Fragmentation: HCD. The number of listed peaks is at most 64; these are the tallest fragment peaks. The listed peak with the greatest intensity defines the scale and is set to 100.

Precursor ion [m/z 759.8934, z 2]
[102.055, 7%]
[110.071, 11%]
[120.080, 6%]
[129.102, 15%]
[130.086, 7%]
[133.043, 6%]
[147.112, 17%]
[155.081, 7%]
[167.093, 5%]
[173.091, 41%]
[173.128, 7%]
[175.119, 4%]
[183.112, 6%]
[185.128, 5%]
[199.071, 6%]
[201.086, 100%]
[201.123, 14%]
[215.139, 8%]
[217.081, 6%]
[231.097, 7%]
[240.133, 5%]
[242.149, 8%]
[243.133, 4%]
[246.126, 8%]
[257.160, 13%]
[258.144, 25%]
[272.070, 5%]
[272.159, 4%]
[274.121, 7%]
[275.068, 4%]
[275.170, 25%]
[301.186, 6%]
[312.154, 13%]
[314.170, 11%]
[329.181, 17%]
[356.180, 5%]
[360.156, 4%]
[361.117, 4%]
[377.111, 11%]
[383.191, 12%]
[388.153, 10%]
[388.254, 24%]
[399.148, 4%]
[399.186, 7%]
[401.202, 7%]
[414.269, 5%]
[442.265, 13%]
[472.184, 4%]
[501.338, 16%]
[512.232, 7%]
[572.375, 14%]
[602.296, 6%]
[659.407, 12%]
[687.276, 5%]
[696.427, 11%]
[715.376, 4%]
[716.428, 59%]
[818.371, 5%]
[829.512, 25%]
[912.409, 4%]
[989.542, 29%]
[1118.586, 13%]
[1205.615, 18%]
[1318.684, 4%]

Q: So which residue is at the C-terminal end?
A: Residue: lysine (K).

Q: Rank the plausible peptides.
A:
1. AELSEC(cam)IGSALIQK [0.99]

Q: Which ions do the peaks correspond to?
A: y1+ (147.112), y2+ (275.170), y3+ (388.254), y4+ (501.338), y5+ (572.375), y6+ (659.407), y7+ (716.428), y8+ (829.512), y9+ (989.542), y10+ (1118.586), y11+ (1205.615), b2+ (201.086), b3+ (314.170), b4+ (401.202), y1-H2O+ (129.102), y1-NH3+ (130.086), y2-H2O+ (257.160), y2-NH3+ (258.144), y13-H2O++ (715.376), b4-H2O+ (383.191), b5-H2O+ (512.232), a2+ (173.091), LS-CO internal (173.128), LS-H2O internal (183.112), AL internal (185.128), SE-H2O internal (199.071), LS internal (201.123), EL-CO internal (215.139), SE internal (217.081), IQ internal (242.149), EL internal (243.133), C(cam)I-CO internal (246.126), SAL internal (272.159), C(cam)I internal (274.121), IGSA internal (329.181), SEC(cam) internal (377.111), E immonium (102.055), C(cam) immonium (133.043)

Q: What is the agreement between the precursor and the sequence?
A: Expected m/z 759.8952; deviation -2.4 ppm.